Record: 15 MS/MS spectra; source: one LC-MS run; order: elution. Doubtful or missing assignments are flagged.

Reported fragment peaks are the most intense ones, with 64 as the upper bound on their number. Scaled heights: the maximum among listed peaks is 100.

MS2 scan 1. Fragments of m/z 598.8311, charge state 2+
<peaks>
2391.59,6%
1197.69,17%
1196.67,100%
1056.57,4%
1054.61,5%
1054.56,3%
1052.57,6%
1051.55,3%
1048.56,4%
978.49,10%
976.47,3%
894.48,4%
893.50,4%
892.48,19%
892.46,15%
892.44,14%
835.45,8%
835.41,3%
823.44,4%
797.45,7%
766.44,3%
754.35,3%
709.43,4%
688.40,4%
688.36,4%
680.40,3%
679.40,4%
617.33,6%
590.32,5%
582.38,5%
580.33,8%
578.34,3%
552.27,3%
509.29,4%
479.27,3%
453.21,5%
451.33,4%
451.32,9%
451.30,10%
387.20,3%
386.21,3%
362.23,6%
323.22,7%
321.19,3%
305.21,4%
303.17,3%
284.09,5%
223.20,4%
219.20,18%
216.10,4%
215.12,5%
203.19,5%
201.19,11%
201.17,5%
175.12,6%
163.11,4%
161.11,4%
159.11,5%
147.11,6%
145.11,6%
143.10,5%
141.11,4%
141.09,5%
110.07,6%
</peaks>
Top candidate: [+304.2054]-GFAVSGAAGR - leaning
Peak identities: y1 (175.12); y2-NH3 (215.12); y3 (303.17); cleaved tag (305.21); b1 (362.23); b3 (580.33); p-NH3++ (590.32); y7 (617.33); b4 (679.40); b5 (766.44); y9 (835.45); b7 (894.48); p (1196.67)

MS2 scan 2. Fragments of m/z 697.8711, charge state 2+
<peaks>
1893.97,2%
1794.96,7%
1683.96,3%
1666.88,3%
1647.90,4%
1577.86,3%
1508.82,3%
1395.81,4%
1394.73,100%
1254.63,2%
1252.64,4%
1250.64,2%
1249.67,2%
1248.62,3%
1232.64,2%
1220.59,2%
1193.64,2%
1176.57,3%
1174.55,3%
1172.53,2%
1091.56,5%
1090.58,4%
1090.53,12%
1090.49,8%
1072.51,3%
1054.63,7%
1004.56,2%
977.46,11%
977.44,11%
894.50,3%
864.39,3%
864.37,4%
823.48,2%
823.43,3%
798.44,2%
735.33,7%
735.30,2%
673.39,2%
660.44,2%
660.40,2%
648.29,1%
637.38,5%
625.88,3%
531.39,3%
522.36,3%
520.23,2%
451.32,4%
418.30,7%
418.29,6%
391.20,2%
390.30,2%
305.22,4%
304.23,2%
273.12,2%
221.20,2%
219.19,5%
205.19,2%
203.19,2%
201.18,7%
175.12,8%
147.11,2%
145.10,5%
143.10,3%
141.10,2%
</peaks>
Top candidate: [+304.2054]-LIESQETDR - fairly confident
Precursor error: -5.7 ppm
Share of listed intensity explained: 15%
Bonds covered: 7 of 8
Peak identities: y1 (175.12); y2-NH3 (273.12); a1 (390.30); y3 (391.20); b1 (418.30); y4 (520.23); y5 (648.29); b3 (660.44); y6 (735.33); y7 (864.37); y8 (977.46); b6 (1004.56)

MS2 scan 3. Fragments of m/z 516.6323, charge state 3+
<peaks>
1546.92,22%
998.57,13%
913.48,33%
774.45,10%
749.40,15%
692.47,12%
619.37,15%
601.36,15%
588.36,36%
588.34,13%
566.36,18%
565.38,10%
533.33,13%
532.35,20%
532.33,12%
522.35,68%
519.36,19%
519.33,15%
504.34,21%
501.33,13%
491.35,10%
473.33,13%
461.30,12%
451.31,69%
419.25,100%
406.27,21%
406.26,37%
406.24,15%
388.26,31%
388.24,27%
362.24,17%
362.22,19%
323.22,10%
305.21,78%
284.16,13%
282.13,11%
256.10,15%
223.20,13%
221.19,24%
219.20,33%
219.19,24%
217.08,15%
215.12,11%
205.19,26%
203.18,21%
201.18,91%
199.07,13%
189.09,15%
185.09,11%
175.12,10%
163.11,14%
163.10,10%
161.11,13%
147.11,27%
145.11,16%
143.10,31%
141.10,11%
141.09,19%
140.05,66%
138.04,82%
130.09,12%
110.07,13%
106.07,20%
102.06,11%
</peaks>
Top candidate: [+304.2054]-LNSYMIAK[+304.2054] - leaning
Peak identities: cleaved tag (305.21); y1 (451.31); a2 (504.34); y2 (522.35); b2 (532.35); b3-H2O (601.36); b3 (619.37); b5 (913.48); y6-H2O (998.57)

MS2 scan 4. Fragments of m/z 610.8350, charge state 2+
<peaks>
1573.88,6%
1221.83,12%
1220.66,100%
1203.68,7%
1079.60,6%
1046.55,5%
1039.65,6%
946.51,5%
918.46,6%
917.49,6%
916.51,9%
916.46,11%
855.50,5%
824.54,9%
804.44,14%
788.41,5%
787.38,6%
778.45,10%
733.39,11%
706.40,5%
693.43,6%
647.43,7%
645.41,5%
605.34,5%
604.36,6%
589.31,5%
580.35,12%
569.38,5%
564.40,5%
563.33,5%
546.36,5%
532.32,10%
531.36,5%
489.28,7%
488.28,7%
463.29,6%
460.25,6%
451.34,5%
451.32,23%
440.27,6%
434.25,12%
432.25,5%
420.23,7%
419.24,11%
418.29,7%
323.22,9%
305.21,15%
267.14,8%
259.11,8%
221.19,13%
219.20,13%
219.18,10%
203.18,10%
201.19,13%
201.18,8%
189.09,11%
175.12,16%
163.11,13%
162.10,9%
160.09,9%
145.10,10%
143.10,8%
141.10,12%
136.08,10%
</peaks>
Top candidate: [+304.2054]-QIEELER - doubtful; alternatively [+304.2054]-EGLEAIER - doubtful
Different peptides fit this precursor.
Peak identities, assuming the first: y1 (175.12); b2 (546.36); y6 (788.41); b4 (804.44); b6 (1046.55)

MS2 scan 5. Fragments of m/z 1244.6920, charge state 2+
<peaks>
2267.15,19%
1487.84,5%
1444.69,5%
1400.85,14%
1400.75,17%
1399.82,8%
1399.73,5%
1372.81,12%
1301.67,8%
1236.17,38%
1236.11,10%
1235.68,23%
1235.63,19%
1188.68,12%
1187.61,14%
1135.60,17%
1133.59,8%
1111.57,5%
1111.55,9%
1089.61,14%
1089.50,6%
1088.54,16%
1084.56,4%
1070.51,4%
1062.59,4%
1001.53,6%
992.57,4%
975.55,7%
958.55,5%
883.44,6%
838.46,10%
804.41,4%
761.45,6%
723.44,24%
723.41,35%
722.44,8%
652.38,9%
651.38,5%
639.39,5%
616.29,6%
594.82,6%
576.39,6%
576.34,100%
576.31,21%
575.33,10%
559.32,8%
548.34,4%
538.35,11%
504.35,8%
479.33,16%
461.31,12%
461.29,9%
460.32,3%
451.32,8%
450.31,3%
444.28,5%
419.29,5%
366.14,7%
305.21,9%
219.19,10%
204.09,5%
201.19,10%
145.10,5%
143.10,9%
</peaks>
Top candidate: none found

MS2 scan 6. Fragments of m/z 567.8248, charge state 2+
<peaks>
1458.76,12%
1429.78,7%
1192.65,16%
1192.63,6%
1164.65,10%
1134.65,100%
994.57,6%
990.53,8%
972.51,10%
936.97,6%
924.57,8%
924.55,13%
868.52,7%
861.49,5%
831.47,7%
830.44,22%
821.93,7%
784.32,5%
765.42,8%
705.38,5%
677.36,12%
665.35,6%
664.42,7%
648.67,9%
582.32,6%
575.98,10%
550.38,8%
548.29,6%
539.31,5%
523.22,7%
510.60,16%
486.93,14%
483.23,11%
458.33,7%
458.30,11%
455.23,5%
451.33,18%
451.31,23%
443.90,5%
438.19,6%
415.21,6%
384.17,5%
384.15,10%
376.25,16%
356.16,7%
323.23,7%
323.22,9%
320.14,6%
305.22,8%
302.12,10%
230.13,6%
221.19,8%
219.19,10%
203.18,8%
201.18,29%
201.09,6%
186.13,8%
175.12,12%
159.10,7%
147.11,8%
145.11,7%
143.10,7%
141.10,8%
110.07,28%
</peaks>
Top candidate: [+304.2054]-AWDIAVR - tentative
Peak identities: imm(W) (159.10); y1 (175.12); cleaved tag (305.22); b1 (376.25); y4 (458.30); b3 (677.36); b5 (861.49)

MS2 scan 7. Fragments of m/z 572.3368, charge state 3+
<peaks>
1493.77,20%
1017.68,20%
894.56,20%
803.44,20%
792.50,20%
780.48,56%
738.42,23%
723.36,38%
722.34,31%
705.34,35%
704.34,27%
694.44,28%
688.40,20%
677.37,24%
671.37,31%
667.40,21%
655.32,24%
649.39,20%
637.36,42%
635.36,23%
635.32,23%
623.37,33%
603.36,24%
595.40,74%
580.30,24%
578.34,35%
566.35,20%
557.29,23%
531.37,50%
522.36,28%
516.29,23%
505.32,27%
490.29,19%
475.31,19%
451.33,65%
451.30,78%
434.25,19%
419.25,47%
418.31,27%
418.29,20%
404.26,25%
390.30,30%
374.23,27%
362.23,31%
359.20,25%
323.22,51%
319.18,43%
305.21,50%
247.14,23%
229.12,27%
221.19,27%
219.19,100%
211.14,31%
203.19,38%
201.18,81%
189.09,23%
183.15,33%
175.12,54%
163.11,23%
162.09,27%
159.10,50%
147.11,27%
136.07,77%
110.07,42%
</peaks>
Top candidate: unidentified

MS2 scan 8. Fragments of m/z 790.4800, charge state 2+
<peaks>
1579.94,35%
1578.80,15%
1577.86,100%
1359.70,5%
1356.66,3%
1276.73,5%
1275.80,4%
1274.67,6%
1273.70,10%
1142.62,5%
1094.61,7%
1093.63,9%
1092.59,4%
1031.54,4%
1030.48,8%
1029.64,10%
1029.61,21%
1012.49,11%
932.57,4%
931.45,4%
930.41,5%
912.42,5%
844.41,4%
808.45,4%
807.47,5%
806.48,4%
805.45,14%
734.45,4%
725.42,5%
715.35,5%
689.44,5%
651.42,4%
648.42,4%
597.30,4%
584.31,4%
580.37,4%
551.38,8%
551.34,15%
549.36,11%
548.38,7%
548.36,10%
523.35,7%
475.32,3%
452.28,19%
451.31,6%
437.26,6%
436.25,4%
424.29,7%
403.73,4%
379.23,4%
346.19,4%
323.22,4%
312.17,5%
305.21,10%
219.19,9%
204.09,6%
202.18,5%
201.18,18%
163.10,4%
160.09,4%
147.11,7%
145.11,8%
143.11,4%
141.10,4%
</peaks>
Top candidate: [+304.2054]-FVPPAIAEK[+304.2054] - tentative
Peak identities: a1 (424.29); y1 (451.31); b1 (452.28); a2 (523.35); b2 (551.34); y2 (580.37); y6 (932.57); y7 (1029.64)

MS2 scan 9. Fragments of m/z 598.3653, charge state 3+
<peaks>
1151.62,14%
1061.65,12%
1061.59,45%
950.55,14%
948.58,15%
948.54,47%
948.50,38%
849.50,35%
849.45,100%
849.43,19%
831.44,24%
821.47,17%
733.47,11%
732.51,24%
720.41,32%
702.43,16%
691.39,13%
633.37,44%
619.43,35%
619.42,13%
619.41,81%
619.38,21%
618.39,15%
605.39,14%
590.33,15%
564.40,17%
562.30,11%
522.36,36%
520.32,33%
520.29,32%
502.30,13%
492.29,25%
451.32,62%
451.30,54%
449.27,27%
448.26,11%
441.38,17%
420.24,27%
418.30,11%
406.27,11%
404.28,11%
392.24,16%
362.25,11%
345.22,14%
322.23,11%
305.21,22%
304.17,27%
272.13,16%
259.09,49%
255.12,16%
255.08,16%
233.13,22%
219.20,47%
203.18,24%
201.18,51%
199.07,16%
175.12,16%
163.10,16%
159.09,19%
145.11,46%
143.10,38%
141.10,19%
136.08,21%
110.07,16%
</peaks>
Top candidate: [+304.2054]-SGAISEVILPAK[+304.2054] - fairly confident
Precursor error: -10.0 ppm
Share of listed intensity explained: 29%
Bonds covered: 9 of 11
Peak identities: b1 (392.24); b2 (449.27); y1 (451.32); b3-H2O (502.30); y2 (522.36); y3 (619.41); b5 (720.41); y4 (732.51); a6 (821.47); b6-H2O (831.44); b6 (849.45); b7 (948.54)

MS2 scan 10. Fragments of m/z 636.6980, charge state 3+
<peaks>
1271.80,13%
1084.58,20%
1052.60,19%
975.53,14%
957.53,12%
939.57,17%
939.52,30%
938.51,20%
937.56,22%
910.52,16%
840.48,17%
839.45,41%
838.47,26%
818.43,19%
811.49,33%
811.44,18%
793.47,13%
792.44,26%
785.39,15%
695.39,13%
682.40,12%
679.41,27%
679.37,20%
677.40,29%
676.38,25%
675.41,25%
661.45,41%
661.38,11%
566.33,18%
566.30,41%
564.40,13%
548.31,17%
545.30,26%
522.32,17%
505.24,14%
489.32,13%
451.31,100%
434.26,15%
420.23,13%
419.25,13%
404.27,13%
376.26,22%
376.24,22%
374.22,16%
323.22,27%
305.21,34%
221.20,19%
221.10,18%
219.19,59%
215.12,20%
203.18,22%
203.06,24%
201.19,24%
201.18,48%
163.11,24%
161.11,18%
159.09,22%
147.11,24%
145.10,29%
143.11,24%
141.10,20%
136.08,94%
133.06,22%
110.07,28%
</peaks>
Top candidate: [+304.2054]-SSSILYEYPIK[+304.2054] - leaning
Peak identities: imm(Y) (136.08); y1 (451.31); b3-H2O (548.31); y2 (564.40); b3 (566.30); b4-H2O (661.38); y3 (661.45); b7 (1084.58)

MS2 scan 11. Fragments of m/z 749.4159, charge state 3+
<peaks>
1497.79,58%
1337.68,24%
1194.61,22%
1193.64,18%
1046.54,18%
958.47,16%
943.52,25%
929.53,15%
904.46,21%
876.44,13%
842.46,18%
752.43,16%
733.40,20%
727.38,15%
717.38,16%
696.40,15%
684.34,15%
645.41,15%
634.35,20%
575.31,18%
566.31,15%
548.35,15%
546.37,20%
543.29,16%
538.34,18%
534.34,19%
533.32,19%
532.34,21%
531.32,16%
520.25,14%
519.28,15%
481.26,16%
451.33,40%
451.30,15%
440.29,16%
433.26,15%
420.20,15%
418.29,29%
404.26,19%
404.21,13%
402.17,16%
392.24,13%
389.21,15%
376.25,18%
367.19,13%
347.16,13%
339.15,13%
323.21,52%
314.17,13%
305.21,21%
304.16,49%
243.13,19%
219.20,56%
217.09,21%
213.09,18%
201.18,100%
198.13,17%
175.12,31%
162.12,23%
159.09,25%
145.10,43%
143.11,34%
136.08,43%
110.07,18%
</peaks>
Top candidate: not identified

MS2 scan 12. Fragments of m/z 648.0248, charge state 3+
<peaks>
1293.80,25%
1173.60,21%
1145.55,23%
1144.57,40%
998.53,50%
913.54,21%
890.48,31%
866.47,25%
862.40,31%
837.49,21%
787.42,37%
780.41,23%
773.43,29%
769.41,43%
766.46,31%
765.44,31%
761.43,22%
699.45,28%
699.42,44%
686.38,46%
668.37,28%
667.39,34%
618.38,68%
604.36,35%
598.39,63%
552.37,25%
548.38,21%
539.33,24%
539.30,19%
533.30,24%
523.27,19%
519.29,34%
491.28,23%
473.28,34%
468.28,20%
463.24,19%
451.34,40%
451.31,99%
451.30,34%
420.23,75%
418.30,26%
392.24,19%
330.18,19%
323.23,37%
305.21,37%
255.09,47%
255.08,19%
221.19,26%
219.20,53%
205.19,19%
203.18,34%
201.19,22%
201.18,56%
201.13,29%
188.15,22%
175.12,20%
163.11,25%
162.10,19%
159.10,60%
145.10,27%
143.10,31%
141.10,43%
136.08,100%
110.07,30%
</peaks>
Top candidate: [+304.2054]-DVVFTYDVTFK[+304.2054] - fairly confident
Precursor error: -9.4 ppm
Share of listed intensity explained: 29%
Bonds covered: 9 of 10
Peak identities: imm(Y) (136.08); cleaved tag (305.21); a1 (392.24); b1 (420.23); y1 (451.31); y2 (598.39); b3 (618.38); y3 (699.42); b4 (765.44); b5 (866.47); y5 (913.54); b7 (1144.57)

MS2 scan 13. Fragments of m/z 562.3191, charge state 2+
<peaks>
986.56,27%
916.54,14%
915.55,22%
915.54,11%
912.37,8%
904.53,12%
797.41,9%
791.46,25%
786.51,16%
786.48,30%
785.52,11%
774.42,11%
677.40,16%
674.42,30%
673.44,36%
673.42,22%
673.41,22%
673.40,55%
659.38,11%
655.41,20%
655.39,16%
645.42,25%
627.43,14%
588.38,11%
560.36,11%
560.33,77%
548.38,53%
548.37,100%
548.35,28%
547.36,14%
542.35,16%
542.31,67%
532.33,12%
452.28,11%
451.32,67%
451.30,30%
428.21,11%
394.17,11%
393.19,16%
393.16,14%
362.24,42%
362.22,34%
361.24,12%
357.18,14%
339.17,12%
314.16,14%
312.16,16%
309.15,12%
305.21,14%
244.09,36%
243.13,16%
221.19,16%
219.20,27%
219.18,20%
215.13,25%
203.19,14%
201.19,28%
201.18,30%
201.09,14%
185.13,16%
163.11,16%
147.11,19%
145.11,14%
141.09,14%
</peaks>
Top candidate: not identified

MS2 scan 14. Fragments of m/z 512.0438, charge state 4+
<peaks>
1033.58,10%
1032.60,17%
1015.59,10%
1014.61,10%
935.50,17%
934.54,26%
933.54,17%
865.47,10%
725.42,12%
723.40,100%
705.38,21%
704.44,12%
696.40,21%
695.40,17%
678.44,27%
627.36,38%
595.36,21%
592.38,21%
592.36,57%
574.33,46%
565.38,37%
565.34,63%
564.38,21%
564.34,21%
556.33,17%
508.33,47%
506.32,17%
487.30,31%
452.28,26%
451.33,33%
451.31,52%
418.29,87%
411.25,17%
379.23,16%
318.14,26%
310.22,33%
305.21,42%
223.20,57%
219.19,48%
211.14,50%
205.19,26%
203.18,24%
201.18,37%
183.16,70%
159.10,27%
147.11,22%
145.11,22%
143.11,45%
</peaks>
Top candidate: [+304.2054]-ISSMPIVSFTIGGK[+304.2054] - fairly confident
Precursor error: -19.1 ppm
Share of listed intensity explained: 29%
Bonds covered: 8 of 13
Protein: Aspartic proteinase (Ahy_B04g069480, A0A444ZCR5)
Organism: Arachis hypogaea
Peak identities: b1 (418.29); y1 (451.31); y2 (508.33); b3 (592.36); y4 (678.44); a4 (695.40); b4-H2O (705.38); b4 (723.40); b6 (933.54); b7 (1032.60)

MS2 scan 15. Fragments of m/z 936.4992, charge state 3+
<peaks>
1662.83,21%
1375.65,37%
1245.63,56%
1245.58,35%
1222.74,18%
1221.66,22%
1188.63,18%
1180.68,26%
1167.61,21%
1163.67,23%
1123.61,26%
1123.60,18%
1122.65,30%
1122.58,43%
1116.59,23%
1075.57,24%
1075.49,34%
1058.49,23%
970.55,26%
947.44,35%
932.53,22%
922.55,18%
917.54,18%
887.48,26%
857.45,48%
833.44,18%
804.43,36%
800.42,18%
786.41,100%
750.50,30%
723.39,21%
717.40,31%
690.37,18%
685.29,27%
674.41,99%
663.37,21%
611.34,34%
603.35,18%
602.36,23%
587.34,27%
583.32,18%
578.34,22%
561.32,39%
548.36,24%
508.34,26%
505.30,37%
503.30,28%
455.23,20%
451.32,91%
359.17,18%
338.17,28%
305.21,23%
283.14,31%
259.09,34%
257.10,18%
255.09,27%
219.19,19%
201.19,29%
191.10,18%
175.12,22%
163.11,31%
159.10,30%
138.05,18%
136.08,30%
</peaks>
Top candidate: [+304.2054]-AANIYGLDVLVEGIQDDDVNITR - fairly confident
Precursor error: +3.6 ppm
Share of listed intensity explained: 25%
Bonds covered: 10 of 22
Protein: Arogenate dehydratase (Ahy_A01g000789, A0A445EL37)
Organism: Arachis hypogaea
Peak identities: imm(Y) (136.08); y1 (175.12); cleaved tag (305.21); y4 (503.30); b3 (561.32); y5 (602.36); b4 (674.41); y6 (717.40); y8 (947.44); y9-NH3 (1058.49); y9 (1075.49); b9 (1221.66); y11 (1245.63)

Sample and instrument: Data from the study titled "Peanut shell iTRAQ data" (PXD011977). Sample organism: Arachis hypogaea. Sample details: run type: fraction series; material: shell; extract: high-pH reversed-phase peptide fraction; itraq channels: mixed treatment conditions. Proteolysis was carried out with trypsin. The instrument used was TripleTOF 5600.